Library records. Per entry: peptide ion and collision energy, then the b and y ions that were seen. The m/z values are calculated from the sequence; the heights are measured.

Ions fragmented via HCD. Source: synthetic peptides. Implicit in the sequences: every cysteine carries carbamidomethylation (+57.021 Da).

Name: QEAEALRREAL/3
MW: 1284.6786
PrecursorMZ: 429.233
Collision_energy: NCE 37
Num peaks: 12
132.102 19 y1
203.139 5 y2
322.696 9 y5^2
332.182 1 y3
379.238 7 y6^2
414.756 54 y7^2
479.277 43 y8^2
488.283 8 y4
514.796 100 y9^2
542.281 1 b9^2
577.799 2 b10^2
579.317 22 y10^2

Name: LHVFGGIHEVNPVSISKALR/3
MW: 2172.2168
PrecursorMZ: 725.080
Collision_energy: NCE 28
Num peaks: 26
175.119 2 y1
251.150 32 b2
350.219 15 b3
431.240 3 b8^2
485.806 6 y9^2
495.761 11 b9^2
497.287 1 b4
542.827 2 y10^2
545.296 5 b10^2
574.367 4 y5
602.317 14 b11^2
611.330 3 b6
650.844 5 b12^2
700.378 2 b13^2
724.414 12 b7
725.412 100 y13^2
774.483 12 y7
810.465 2 y15^2
838.976 7 y16^2
873.552 2 y8
912.510 27 y17^2
962.044 33 y18^2
970.604 17 y9
1084.647 9 y10
1183.716 3 y11
1203.627 3 b11

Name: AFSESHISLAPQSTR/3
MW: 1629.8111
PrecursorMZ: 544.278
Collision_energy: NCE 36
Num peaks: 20
175.119 12 y1
219.113 17 b2
276.167 3 y2
294.659 40 y5^2
306.145 1 b3
330.177 1 y6^2
363.199 20 y3
430.201 1 b8^2
491.257 23 y4
588.310 100 y5
598.823 3 y11^2
659.347 29 y6
706.860 11 y13^2
772.431 17 y7
780.394 1 y14^2
859.463 92 y8
972.547 42 y9
1043.516 2 b10
1109.606 3 y10
1196.638 3 y11

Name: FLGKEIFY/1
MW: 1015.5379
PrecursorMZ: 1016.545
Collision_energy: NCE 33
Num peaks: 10
261.160 22 b2
318.181 8 b3
329.150 5 y2
446.276 22 b4
575.319 100 b5
688.403 54 b6
699.371 6 y5
756.393 6 y6
835.471 21 b7
869.477 1 y7

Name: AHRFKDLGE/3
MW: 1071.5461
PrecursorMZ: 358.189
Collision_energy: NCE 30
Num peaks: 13
148.060 100 y1
205.082 28 y2
209.103 39 b2
320.688 13 b5^2
365.204 23 b3
378.201 61 b6^2
432.732 9 y7^2
434.743 10 b7^2
463.254 28 b8^2
501.262 35 y8^2
512.273 10 b4
640.368 9 b5
755.395 27 b6

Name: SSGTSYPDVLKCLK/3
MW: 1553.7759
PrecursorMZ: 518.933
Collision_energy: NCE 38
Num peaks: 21
147.113 17 y1
175.071 39 b2
232.093 2 b3
260.197 7 y2
274.665 1 y4^2
331.207 4 y5^2
333.140 4 b4
380.741 10 y6^2
420.228 44 y3
438.255 7 y7^2
486.781 100 y8^2
548.323 44 y4
568.313 16 y9^2
611.829 4 y10^2
661.407 37 y5
690.863 2 y12^2
760.475 28 y6
875.502 28 y7
972.555 98 y8
1135.618 6 y9
1222.650 3 y10

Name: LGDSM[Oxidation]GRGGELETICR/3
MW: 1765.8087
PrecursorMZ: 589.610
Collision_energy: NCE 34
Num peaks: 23
171.113 18 b2
175.119 10 y1
286.140 9 b3
335.150 9 y2
373.172 3 b4
448.234 10 y3
488.711 4 b10^2
549.281 34 y4
624.312 23 y11^2
678.324 28 y5
697.829 9 y12^2
733.330 4 b7
741.345 33 y13^2
790.351 5 b8
791.408 13 y6
798.859 27 y14^2
827.370 100 y15^2
847.373 1 b9
920.451 3 y7
976.415 10 b10
1034.494 9 y9
1089.499 1 b11
1319.590 1 b13

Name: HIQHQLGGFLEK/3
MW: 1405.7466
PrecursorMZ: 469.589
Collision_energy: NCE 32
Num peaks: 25
147.113 35 y1
251.150 19 b2
258.638 17 b4^2
276.155 22 y2
322.667 100 b5^2
379.209 35 b3
389.239 14 y3
407.720 11 b7^2
436.230 53 b8^2
509.764 24 b9^2
514.780 7 y9^2
516.268 39 b4
536.308 4 y4
566.307 2 b10^2
593.329 7 y5
630.828 1 b11^2
635.351 3 y11^2
644.326 9 b5
650.351 46 y6
757.410 2 b6
763.435 26 y7
871.453 7 b8
891.493 3 y8
1018.522 7 b9
1028.552 2 y9

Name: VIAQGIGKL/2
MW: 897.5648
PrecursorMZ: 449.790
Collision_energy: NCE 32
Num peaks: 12
132.102 3 y1
213.160 43 b2
260.197 15 y2
284.197 6 b3
308.195 2 y6^2
317.218 37 y3
412.255 1 b4
430.302 7 y4
487.324 39 y5
615.382 8 y6
686.420 100 y7
799.504 17 y8

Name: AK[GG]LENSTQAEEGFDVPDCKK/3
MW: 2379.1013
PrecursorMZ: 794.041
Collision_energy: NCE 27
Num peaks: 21
314.182 24 b2
373.697 8 y6^2
427.266 18 b3
435.238 11 y3
533.255 11 y9^2
556.309 11 b4
647.318 63 y5
697.816 15 y12^2
746.387 13 y6
817.868 12 b14^2
858.432 11 b7
861.413 19 y7
867.402 10 b15^2
912.907 19 y16^2
977.428 37 y17^2
986.490 13 b8
1008.482 10 y8
1033.970 100 y18^2
1065.503 43 y9
1194.546 22 y10
1394.626 16 y12

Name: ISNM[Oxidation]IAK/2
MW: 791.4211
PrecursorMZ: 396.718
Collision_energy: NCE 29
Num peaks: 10
147.113 10 y1
201.123 13 b2
218.150 13 y2
315.166 2 b3
331.234 9 y3
462.202 9 b4
478.269 5 y4
575.286 3 b5
592.312 22 y5
679.344 100 y6

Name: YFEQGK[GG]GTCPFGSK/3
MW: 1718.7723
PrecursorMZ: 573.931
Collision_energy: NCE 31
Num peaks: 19
147.113 26 y1
234.145 10 y2
268.147 9 y5^2
291.166 31 y3
311.139 35 b2
438.235 13 y4
440.182 11 b3
513.238 6 b8^2
535.287 100 y5
548.266 14 y9^2
576.777 14 y10^2
640.806 7 y11^2
695.318 34 y6
705.328 19 y12^2
778.862 21 y13^2
796.366 20 y7
853.387 96 y8
1095.525 7 y9
1152.547 15 y10

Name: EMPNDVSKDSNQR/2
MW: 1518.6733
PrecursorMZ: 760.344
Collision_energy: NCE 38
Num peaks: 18
175.119 13 y1
261.090 7 b2
303.178 8 y2
417.220 4 y3
417.707 7 y7^2
467.241 6 y8^2
504.252 63 y4
524.755 9 y9^2
581.776 21 y10^2
619.279 41 y5
630.302 76 y11^2
695.823 4 y12^2
747.374 24 y6
834.406 100 y7
933.475 37 y8
1048.502 30 y9
1162.545 20 y10
1259.597 33 y11

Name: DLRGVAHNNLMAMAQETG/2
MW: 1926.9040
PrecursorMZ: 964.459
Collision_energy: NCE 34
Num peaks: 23
177.087 10 y2
229.118 2 b2
306.130 4 y3
385.219 4 b3
434.188 3 y4
442.241 3 b4
489.249 94 b9^2
541.309 12 b5
545.791 100 b10^2
611.311 52 b11^2
612.346 16 b6
646.830 87 b12^2
712.350 17 b13^2
747.869 12 b14^2
749.405 19 b7
811.898 5 b15^2
863.448 8 b8
876.419 3 b16^2
977.491 9 b9
1090.575 8 b10
1221.616 9 b11
1292.653 6 b12
1423.693 3 b13